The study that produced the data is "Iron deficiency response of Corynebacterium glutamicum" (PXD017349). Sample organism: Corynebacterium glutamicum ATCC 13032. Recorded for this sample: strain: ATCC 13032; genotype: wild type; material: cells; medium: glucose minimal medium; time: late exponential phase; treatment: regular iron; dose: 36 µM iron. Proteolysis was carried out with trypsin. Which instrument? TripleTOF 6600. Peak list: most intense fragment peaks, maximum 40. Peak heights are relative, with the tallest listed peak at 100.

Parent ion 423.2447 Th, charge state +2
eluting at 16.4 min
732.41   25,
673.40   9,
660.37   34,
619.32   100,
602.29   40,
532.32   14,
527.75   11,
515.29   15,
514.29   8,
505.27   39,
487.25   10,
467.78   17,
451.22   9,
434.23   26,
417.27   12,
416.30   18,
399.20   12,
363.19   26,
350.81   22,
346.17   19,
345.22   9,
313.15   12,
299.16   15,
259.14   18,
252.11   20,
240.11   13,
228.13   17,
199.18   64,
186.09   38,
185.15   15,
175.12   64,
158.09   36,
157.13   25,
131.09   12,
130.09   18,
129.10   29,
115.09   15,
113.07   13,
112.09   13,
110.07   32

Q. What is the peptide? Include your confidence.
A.
#1 LLNAASTR [0.99]

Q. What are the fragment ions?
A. 175.12 y1 | 363.19 y3 | 434.23 y4 | 505.27 y5 | 619.32 y6 | 732.41 y7 | 158.09 y1-NH3 | 259.14 y2-NH3 | 346.17 y3-NH3 | 487.25 y5-H2O | 602.29 y6-NH3 | 199.18 a2 | 112.09 imm R-NH3

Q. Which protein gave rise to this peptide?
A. Orotidine 5'-phosphate decarboxylase (pyrF, Q8NQ40), residues 7 to 14.